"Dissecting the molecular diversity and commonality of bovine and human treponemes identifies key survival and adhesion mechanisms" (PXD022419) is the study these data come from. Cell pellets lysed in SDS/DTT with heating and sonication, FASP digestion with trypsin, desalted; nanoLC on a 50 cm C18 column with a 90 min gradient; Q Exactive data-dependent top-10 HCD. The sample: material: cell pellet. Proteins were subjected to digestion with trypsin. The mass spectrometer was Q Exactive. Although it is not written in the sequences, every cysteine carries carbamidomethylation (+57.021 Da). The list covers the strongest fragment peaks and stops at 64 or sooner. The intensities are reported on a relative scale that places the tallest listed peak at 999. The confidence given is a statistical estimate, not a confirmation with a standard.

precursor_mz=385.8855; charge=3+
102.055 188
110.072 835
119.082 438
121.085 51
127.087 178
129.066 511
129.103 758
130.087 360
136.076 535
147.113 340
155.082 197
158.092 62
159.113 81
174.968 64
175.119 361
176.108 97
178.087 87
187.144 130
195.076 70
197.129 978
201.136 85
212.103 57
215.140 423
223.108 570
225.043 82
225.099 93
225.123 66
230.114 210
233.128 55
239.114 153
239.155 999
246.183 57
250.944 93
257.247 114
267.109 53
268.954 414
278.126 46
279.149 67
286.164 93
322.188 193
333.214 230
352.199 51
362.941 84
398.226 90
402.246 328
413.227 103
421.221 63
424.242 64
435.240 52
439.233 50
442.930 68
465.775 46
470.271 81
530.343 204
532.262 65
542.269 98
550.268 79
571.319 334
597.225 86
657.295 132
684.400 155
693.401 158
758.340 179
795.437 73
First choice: EITQITHSVK
Confidence in the match: high, 99%
PTMs: none
Share of listed intensity explained: 32%
Residues the ladder does not order: E1-Q4
Matched peaks: y1 at 147.113, y2 at 246.183, y3 at 333.214, y4 at 470.271, y5 at 571.319, y5++ at 286.164, y6 at 684.400, y1-H2O at 129.103, y1-NH3 at 130.087, y7-NH3 at 795.437, y7-NH3++ at 398.226, b2-H2O at 225.123, a1 at 102.055, a2 at 215.140, ITH internal at 352.199, ITHS internal at 439.233, imm(H) at 110.072